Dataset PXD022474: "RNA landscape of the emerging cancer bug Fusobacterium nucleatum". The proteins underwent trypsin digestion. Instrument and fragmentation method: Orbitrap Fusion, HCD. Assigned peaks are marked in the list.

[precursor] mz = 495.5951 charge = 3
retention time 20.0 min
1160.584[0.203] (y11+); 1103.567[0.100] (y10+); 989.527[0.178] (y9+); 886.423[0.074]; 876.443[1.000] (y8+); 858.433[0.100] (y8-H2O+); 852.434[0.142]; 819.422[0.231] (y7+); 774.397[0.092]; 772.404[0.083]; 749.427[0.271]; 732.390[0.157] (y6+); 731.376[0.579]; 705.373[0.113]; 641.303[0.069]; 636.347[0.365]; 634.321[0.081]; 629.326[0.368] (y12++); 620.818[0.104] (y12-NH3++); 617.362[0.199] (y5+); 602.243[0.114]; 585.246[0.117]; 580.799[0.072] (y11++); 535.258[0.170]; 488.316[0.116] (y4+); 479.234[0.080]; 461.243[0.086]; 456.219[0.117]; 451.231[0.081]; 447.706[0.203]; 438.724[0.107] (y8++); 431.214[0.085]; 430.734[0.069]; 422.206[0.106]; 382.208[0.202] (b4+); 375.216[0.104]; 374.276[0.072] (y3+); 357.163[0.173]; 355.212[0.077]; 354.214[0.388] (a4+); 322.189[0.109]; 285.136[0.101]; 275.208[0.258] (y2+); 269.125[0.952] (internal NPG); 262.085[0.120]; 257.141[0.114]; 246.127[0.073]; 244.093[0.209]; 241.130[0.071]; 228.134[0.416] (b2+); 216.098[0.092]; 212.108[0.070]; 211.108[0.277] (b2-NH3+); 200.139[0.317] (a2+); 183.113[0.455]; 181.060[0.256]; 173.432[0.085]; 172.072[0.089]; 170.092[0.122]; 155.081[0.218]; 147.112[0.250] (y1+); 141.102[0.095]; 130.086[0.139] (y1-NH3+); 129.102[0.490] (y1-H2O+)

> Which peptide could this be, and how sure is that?
INPGNIGSDENVKK (prob. 0.99)

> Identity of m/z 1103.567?
The peak at m/z 1103.567 is y10+: the last 10 residues (NIGSDENVKK), charge 1+.

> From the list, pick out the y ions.
y1, y2, y3, y4, y5, y6, y7, y8, y9, y10, y11 and y12.

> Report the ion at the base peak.
m/z 876.443 is y8+: the last 8 residues (GSDENVKK), charge 1+.

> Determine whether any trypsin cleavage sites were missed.
The chain stayed uncut after K13, which makes 1.